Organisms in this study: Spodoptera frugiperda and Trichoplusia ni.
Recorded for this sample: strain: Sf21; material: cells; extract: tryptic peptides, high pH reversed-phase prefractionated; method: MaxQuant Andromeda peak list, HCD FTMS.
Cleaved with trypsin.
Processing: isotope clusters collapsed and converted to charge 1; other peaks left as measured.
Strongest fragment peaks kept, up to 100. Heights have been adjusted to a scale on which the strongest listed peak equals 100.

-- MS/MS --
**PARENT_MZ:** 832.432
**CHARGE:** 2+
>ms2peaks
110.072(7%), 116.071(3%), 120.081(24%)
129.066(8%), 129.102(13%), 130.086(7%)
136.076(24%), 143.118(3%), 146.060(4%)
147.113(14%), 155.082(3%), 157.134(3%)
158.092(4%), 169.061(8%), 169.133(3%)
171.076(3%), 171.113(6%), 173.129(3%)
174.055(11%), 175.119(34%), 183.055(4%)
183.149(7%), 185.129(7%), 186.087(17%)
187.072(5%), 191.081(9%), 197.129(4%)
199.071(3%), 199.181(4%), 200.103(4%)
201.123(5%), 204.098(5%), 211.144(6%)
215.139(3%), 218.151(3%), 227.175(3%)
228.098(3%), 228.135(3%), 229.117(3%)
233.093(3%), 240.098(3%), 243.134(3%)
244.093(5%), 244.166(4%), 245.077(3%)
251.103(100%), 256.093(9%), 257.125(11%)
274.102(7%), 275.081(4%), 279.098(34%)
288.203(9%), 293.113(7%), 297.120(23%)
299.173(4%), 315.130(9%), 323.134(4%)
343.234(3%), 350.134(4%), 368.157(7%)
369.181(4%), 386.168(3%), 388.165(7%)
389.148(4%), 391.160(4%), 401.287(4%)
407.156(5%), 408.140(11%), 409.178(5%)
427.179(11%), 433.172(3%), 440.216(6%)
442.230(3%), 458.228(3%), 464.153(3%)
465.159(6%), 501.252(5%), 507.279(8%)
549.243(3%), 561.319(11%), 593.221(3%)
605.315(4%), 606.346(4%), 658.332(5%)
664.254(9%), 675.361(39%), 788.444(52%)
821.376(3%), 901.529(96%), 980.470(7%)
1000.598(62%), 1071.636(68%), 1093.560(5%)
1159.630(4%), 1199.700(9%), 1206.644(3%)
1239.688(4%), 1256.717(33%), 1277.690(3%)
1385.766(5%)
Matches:
#1 DGTIALLDQMVGTTTK: 90%
Elemental formula: C70H122N18O26S | Matched intensity: 8% | Bonds covered: 8 of 15 | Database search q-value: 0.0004 | Measured neutral mass: 1662.849 Da
Matched peaks:
* 129.102 = y1-H2O
* 130.086 = y1-NH3
* 147.113 = y1
* 256.093 = b3-H2O
* 274.102 = b3
* 369.181 = b4-H2O
* 440.216 = b5-H2O
* 458.228 = b5
* 507.279 = y5
* 606.346 = y6
* 980.470 = y9
* 1093.560 = y10
* 1206.644 = y11
* 1277.690 = y12